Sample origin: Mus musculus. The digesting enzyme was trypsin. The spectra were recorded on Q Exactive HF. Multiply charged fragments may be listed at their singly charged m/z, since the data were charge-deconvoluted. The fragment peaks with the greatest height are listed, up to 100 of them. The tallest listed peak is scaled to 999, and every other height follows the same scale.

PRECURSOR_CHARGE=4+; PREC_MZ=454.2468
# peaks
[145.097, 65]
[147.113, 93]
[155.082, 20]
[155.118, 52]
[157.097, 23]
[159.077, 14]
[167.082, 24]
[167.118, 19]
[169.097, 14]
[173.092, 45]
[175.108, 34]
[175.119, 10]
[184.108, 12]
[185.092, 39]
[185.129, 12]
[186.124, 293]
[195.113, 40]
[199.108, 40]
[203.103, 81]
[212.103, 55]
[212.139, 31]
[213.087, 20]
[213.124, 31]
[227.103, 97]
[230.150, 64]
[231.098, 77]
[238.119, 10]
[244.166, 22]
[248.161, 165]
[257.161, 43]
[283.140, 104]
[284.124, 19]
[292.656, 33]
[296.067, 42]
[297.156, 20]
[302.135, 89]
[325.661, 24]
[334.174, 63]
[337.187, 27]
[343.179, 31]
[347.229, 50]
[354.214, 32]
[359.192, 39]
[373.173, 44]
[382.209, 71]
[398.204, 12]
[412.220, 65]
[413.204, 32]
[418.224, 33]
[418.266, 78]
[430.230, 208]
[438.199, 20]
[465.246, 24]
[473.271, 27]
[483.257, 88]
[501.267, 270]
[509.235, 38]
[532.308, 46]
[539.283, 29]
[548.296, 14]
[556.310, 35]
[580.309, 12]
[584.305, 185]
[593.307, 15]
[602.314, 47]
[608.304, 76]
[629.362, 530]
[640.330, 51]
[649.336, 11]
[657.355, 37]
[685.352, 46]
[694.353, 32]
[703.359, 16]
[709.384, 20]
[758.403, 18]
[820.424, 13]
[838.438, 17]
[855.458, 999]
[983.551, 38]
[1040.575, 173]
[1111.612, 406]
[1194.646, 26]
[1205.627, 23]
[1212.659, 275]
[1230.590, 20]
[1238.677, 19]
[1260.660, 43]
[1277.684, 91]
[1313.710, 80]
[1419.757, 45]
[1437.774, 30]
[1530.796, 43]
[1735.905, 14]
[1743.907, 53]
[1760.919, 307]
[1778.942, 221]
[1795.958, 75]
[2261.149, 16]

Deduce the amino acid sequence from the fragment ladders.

Precursor m/z 454.2468, charge 4+, neutral mass 1812.958 Da.

y ladder (C-terminus first), start = water + proton (19.018):
y1 147.113: +128.095 = K
y2 248.161: +101.048 = T
y3 347.229: +99.068 = V
y4 418.266: +71.037 = A
y5 532.308: +114.042 = N
y6 629.362: +97.054 = P
y7 758.403: +129.041 = E
y8 855.458: +97.055 = P
y9 983.551: +128.093 = K
y10 1040.575: +57.024 = G
y11 1111.612: +71.037 = A
y12 1212.659: +101.047 = T
y13 1313.710: +101.051 = T
From the final y ion to the whole peptide (MH+): 500.26 = a stretch that the mass alone does not identify

Start at 1.007 (a proton) and follow the b series from the N-terminus:
b2 230.150: +229.143 = possibly K + T
b3 359.192: +129.042 = E
b4 430.230: +71.038 = A
b5 501.267: +71.037 = A
b6 602.314: +101.047 = T
b7 703.359: +101.045 = T

Together the steps give [gap 229.143]EAATTAGKPEPNAVTK, with each open stretch written as its mass.

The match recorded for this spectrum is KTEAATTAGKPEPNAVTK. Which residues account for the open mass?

The gap of 229.143 is KT, calculated 229.143.
Calculated mass 1812.958 Da; observed 1812.958 Da.

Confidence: 99%
Peak annotations:
- y1, 147.113
- y2, 248.161
- y3, 347.229
- y4, 418.266
- y5, 532.308
- y6, 629.362
- y7, 758.403
- y8, 855.458
- y9, 983.551
- y10, 1040.575
- y11, 1111.612
- y11(2+), 556.310
- y12, 1212.659
- y13, 1313.710
- y13(2+), 657.355
- b2, 230.150
- b3, 359.192
- b4, 430.230
- b5, 501.267
- b6, 602.314
- b7, 703.359
- b12(2+), 593.307
- y8-NH3, 838.438
- y12-H2O, 1194.646
- y15-H2O, 1437.774
- b2-H2O, 212.139
- b2-NH3, 213.124
- b4-H2O, 412.220
- b4-NH3, 413.204
- b5-H2O, 483.257
- b6-H2O, 584.305
- b6-H2O(2+), 292.656
- b7-H2O, 685.352
- b7-H2O(2+), 343.179
- a5, 473.271
- internal AT-CO, 145.097
- internal AT-H2O, 155.082
- internal AT, 173.092
- internal TT-CO, 175.108
- internal PN-CO, 184.108
- internal TT-H2O, 185.092
- internal GK, 186.124
- internal PE-CO, 199.108
- internal TT, 203.103
- internal PN, 212.103
- internal TE-H2O, 213.087
- internal PE, 227.103
- internal TE, 231.098
- internal AGK, 257.161
- internal PNA, 283.140
- internal TEA-H2O, 284.124
- internal TEA, 302.135
- internal AGKP, 354.214
- internal TEAA, 373.173
- internal PNAV, 382.209
- internal PEPN, 438.199
- internal PEPNA, 509.235
- internal PEPNAV, 608.304